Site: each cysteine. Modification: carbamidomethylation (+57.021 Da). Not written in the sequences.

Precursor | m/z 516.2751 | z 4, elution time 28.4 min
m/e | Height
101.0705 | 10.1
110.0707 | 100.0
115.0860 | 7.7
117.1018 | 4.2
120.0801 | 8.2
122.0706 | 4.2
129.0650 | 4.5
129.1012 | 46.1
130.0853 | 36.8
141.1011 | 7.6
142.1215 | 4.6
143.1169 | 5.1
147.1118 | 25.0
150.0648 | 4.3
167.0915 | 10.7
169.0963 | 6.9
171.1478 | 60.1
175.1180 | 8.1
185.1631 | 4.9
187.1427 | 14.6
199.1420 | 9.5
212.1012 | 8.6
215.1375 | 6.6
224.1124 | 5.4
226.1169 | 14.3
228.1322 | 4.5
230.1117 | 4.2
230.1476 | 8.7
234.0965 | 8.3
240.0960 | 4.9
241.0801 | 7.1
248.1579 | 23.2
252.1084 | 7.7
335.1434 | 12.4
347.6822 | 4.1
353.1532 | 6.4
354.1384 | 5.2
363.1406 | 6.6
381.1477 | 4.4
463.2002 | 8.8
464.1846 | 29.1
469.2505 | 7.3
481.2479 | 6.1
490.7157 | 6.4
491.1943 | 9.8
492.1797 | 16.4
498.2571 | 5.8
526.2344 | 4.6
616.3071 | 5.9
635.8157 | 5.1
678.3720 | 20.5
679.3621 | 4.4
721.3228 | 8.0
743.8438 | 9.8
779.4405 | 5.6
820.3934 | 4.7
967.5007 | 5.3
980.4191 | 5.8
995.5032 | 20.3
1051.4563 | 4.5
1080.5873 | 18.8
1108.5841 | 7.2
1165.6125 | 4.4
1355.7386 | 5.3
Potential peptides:
#1 VVQEGGHPASGRPQLMGITK - possible
Precursor neutral mass: 2061.071 Da
Annotated peaks: 147.1118 (y1+), 248.1579 (y2+), 1355.7386 (y13+), 678.3720 (y13++), 199.1420 (b2+), 129.1012 (y1-H2O+), 130.0853 (y1-NH3+), 230.1476 (y2-H2O+), 171.1478 (a2+), 252.1084 (int. GGH), 381.1477 (int. EGGH), 469.2505 (int. PASGR), 101.0705 (imm Q), 110.0707 (imm H)

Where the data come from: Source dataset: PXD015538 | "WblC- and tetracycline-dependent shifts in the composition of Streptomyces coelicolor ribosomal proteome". This sample is of Streptomyces coelicolor A3(2) origin. Sample details: strain: A3(2); material: 70S ribosome fraction; genotype: wblC deletion mutant; treatment: tetracycline; dose: 0.25 µg/ml; time: 2 h. Digestion: trypsin. Instrument and fragmentation method: Q Exactive, HCD.